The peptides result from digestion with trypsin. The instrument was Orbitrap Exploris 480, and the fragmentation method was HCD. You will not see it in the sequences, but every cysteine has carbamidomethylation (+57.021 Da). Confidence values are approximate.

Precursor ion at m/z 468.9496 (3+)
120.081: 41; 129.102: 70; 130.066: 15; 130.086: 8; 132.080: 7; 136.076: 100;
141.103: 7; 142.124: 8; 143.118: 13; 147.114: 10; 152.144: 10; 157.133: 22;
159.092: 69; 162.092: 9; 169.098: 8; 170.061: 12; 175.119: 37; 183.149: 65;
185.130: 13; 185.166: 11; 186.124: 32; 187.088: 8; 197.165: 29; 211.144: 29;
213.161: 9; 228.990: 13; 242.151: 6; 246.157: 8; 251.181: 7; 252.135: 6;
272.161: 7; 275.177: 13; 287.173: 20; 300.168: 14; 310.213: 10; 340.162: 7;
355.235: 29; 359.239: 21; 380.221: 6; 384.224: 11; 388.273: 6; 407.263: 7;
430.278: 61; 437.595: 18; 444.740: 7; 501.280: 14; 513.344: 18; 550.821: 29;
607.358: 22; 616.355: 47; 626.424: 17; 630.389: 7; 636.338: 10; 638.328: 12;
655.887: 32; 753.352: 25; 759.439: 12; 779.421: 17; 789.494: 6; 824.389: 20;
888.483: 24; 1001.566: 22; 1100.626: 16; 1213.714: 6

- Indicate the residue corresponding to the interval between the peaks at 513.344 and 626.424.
  Peak-to-peak difference 113.080; matches leucine or isoleucine (L/I), residue mass 113.084.

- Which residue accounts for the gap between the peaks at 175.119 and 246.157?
  It works out to 71.038, which fits alanine (A) (residue mass 71.037).

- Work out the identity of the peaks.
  {"175.119": "y1 +R", "246.157": "y2 +A", "359.239": "y3 +L", "430.278": "y4 +A", "616.355": "y5 +W", "779.421": "y6 +Y", "513.344": "b5", "626.424": "b6 +L", "789.494": "b7 +Y", "300.168": "y5-NH3++", "1213.714": "b11-NH3", "607.358": "b11-NH3++", "272.161": "internal SLA", "136.076": "imm. Y", "159.092": "imm. W"}

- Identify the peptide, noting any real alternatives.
  KSLALLYWALAR
Confidence in the match: 0.99

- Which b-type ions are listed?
  b5, b6 and b7.

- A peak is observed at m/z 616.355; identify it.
  m/z 616.355 is assigned as y5, that is, the last 5 residues (WALAR), charge 1+.